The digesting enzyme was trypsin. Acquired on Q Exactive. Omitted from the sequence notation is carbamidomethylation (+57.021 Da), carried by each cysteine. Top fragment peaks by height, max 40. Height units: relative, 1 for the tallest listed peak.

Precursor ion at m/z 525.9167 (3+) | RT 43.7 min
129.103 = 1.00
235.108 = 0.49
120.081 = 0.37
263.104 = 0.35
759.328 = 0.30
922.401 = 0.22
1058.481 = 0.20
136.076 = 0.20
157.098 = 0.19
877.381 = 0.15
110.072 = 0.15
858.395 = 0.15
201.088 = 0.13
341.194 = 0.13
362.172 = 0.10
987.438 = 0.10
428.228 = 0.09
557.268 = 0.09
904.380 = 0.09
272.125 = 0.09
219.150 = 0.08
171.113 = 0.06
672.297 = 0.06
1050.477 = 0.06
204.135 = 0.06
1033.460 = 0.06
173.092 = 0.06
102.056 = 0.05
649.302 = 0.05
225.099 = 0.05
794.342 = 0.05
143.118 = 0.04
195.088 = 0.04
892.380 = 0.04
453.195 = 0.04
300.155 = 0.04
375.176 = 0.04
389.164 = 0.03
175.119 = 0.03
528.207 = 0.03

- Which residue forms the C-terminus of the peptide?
  Lysine, written K.

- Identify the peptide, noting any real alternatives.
  GVDFVAEVSDESHGK
Posterior probability: 0.99
Alternative assignments: none

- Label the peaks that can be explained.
  129.10 is a2; 235.11 is int. DF-CO; 120.08 is imm. F; 263.10 is int. DF; 759.33 is y7; 1058.48 is y10; 157.10 is b2; 110.07 is imm. H; 858.40 is y8; 201.09 is int. AE; 341.19 is y3; 362.17 is int. VDF; 987.44 is y9; 428.23 is y4; 557.27 is y5; 272.13 is b3; 171.11 is int. VA; 672.30 is y6; 204.14 is y2; 173.09 is int. AE-CO; 102.06 is imm. E; 225.10 is int. SH; 143.12 is int. VA-CO; 195.09 is int. HG; 300.16 is int. VAE

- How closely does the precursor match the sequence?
  Calculation gives m/z 525.9144, hence an error of +4.4 ppm.

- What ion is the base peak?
  At m/z 129.103 the ion is a2, which denotes the first 2 residues (GV), charge 1+, minus CO.

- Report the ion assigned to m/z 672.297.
  Peak m/z 672.297 -> y6: the last 6 residues (DESHGK), charge 1+.

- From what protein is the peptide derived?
  DNA-directed RNA polymerase subunit alpha (rpoA, A0A0B7GX48, Treponema phagedenis), residues 15 to 29.